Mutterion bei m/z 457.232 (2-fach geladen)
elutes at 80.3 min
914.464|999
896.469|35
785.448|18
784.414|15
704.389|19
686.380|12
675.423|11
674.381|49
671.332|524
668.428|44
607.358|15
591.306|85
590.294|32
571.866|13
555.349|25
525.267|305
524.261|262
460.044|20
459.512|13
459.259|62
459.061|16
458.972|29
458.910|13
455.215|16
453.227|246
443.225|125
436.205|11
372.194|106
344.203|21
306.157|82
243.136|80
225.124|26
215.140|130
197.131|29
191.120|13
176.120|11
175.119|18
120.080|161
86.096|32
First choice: ELFAFMR [99%]
Modified residues: none; Bonds covered: 6 of 6; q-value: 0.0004; Neutral mass: 912.449 Da; Order taken from the database: none
Matched peaks: 86.096 [imm L/I] | 120.080 [imm F] | 175.119 [y1] | 215.140 [a2] | 225.124 [b2-H2O] | 243.136 [b2] | 306.157 [y2] | 372.194 [b3-H2O] | 436.205 [y3-NH3] | 443.225 [b4-H2O] | 453.227 [y3] | 524.261 [y4] | 590.294 [b5-H2O] | 671.332 [y5] | 784.414 [y6]

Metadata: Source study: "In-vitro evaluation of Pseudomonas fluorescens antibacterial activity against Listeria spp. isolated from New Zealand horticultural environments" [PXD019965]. The sample was prepared from Pseudomonas fluorescens. Cultures grown 24 h in BHI broth, pelleted; whole-cell lysates urea-denatured, cysteines alkylated with iodoacetamide, trypsin digested; nanoLC-MS/MS on TripleTOF 6600 with information-dependent acquisition, ProteinPilot search against UniProt P. fluorescens. Conditions of this sample: material: cells; medium: BHI broth; time: 24 h growth; extract: whole-cell lysate, tryptic digest. Enzymatic digestion was performed using trypsin. Tandem mass spectra were obtained on TripleTOF 6600.